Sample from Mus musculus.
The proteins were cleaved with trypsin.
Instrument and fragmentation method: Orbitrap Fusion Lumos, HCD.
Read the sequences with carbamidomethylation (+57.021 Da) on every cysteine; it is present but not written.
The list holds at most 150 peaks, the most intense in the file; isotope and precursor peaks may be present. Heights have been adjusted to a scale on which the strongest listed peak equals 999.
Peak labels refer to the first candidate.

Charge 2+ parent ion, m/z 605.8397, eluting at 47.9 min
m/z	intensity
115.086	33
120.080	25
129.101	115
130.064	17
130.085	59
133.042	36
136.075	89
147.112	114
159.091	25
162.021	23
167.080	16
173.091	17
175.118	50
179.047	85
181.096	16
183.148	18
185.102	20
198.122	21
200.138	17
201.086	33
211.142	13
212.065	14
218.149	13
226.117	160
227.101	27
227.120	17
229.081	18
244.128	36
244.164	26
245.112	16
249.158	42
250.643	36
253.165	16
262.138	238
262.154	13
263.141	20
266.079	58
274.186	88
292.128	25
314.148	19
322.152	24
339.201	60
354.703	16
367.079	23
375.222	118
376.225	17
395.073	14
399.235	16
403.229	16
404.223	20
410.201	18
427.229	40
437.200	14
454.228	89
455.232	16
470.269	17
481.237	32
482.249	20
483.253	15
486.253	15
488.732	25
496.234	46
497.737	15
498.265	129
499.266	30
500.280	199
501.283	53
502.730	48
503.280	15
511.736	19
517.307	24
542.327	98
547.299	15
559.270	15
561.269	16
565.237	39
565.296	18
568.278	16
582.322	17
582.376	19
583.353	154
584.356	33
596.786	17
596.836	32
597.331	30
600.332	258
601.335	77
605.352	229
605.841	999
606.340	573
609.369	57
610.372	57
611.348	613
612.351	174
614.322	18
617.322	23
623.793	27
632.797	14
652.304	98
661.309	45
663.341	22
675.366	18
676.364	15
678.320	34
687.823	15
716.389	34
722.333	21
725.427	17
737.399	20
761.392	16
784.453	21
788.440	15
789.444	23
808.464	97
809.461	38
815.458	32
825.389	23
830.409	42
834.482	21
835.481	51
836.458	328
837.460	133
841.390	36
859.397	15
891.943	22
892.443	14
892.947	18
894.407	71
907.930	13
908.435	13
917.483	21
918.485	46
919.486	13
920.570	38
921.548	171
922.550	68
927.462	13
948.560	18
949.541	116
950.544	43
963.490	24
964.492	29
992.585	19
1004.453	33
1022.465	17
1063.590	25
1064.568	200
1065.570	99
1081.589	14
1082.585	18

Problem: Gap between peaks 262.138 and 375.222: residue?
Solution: With a residue mass of 113.084, leucine or isoleucine (L/I) matches the gap of 113.084.

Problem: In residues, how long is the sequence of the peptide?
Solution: Number of residues: 10.

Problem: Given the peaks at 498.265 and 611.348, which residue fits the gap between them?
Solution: The residue mass of leucine or isoleucine (L/I) is 113.084, which matches the gap of 113.083.

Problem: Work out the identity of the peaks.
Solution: 147.112 is y1+ +K, 262.138 is y2+ +D, 375.222 is y3+ +I, 503.280 is y4+ +Q, 600.332 is y5+ +P, 784.453 is y7+ +AI, 185.102 is b1+ +(fo)-R, 427.229 is b3+ +IE, 498.265 is b4+ +A, 611.348 is b5+ +I, 354.703 is b6++ +P, 836.458 is b7+ +Q, 949.541 is b8+ +I, 1064.568 is b9+ +D, 129.101 is y1-H2O+, 130.085 is y1-NH3+, 244.128 is y2-H2O+, 245.112 is y2-NH3+, 486.253 is y4-NH3+, 582.322 is y5-H2O+, 410.201 is b3-NH3+, 481.237 is b4-NH3+, 399.235 is a3+, 470.269 is a4+, 583.353 is a5+, 808.464 is a7+, 921.548 is a8+, 596.836 is precursor-H2O++, 597.331 is precursor-NH3++, 605.841 is precursor++, 173.091 is EA-CO internal, 183.148 is IP-CO internal, 198.122 is PQ-CO internal, 201.086 is EA internal, 211.142 is IP internal, 226.117 is PQ internal, 339.201 is IPQ internal, 454.228 is PQID internal, 227.120 is PQ internal 13C, 263.141 is y2+ 13C, 376.225 is y3+ 13C, 455.232 is PQID internal 13C, 499.266 is b4+ 13C, 584.356 is a5+ 13C, 601.335 is y5+ 13C, 606.340 is precursor++ 13C, 612.351 is b5+ 13C, 809.461 is a7+ 13C, 837.460 is b7+ 13C, 922.550 is a8+ 13C, 950.544 is b8+ 13C, 1065.570 is b9+ 13C

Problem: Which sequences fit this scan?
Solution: (fo)-RIEAIPQIDK (85%) / something unlisted (15%)

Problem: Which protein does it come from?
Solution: Glutathione S-transferase class-mu 26 kDa isozyme (P08515, Schistosoma japonicum), residues 182 to 191.

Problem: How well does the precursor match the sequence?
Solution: m/z calculated: 605.8431. Resulting error: -5.7 ppm.

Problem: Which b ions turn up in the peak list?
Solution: b1, b3, b4, b5, b6, b7, b8 and b9.